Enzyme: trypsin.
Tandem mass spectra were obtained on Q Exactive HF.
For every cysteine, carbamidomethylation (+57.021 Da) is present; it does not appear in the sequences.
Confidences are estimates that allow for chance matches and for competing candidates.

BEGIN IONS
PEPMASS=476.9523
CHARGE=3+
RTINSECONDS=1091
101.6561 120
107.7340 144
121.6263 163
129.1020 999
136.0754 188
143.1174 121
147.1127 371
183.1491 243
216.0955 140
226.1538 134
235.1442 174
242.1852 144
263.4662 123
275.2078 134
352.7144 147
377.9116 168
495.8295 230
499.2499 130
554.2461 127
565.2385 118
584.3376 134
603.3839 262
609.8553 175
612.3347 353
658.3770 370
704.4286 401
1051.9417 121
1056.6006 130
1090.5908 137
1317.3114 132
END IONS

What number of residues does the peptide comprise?
Number of residues: 13.

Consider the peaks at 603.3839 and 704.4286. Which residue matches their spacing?
Delta = 101.0447; match: threonine (T) (residue mass 101.0477).

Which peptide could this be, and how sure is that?
LPKGESITSQLKK (99%)

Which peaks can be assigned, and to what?
| m/z | ion |
|---|---|
| 147.11 | y1 |
| 275.21 | y2 |
| 603.38 | y5 |
| 704.43 | y6 |
| 352.71 | y6²⁺ |
| 609.86 | y11²⁺ |
| 658.38 | y12²⁺ |
| 612.33 | b6 |
| 129.10 | y1-H2O |
| 183.15 | a2 |
| 584.34 | a6 |
| 216.10 | internal SQ |
| 226.15 | internal PK |
| 242.19 | internal LK |
| 499.25 | internal PKGES |

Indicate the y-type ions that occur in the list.
y1, y2, y5, y6, y11 and y12.

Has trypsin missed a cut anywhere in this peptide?
Total missed: 2 (after K3 and K12).

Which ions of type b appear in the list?
b6.